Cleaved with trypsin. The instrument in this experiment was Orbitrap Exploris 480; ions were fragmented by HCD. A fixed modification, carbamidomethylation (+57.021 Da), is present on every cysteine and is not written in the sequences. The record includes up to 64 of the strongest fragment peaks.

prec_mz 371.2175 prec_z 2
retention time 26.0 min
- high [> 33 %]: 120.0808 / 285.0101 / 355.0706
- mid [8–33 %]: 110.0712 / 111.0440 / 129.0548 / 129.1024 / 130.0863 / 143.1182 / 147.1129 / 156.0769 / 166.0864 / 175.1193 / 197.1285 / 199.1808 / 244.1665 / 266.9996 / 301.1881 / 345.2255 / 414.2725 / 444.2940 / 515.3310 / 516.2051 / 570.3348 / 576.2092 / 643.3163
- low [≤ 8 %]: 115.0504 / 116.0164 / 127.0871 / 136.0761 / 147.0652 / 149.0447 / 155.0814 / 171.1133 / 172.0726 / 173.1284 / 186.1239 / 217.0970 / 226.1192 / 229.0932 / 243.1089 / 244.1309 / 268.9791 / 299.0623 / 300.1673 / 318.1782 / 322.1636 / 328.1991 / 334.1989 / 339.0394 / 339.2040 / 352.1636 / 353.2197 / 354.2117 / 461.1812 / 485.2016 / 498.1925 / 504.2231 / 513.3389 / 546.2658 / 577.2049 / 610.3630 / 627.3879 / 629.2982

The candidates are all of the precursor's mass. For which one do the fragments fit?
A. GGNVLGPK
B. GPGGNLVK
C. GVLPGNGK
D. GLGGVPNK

(A)

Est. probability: 0.99
Identified fragments: b2 (115.05) | y1-H2O (129.10) | y1-NH3 (130.09) | y1 (147.11) | b3 (229.09) | y2 (244.17) | y3 (301.19) | y4 (414.27) | y5 (513.34) | y6-NH3 (610.36) | y6 (627.39)